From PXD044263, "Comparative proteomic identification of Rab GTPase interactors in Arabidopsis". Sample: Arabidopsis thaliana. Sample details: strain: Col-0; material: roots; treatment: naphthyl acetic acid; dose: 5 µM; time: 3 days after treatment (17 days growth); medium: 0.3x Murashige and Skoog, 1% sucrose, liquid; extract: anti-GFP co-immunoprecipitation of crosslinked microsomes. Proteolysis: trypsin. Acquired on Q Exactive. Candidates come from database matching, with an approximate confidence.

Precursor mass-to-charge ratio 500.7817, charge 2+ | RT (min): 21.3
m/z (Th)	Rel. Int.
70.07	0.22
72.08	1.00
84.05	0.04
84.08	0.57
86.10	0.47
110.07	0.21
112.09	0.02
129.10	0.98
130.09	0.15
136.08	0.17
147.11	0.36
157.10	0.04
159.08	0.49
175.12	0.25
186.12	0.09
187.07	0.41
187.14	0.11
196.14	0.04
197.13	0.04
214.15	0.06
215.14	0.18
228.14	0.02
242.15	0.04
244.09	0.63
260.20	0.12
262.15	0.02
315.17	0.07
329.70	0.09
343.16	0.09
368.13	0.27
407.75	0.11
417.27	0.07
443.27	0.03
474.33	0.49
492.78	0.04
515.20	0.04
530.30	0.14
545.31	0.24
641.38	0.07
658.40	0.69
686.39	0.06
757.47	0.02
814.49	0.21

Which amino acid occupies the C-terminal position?
Lysine, K.

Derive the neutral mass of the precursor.
Applying (m/z − 1.00728) × 2 yields 999.549 Da.

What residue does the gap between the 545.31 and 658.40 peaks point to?
Here the gap is 113.09, a match for leucine or isoleucine (L/I) with its residue mass of 113.08.

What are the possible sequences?
DAGVLQNRK
Match probability: 99%

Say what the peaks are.
imm(V) (72.08), y1-H2O (129.10), y5 (658.40), b3 (244.09), imm(K-NH3) (84.08), a2 (159.08), imm(L/I) (86.10), b2 (187.07), y1 (147.11), y4 (545.31), y7 (814.49), y1-NH3 (130.09), y7++ (407.75), y5++ (329.70), b4 (343.16), a4 (315.17), y5-NH3 (641.38), LQ-CO internal (214.15), LQ internal (242.15), GV internal (157.10), imm(Q-NH3) (84.05), y8++ (443.27), AGV internal (228.14), imm(R-NH3) (112.09), y6 (757.47)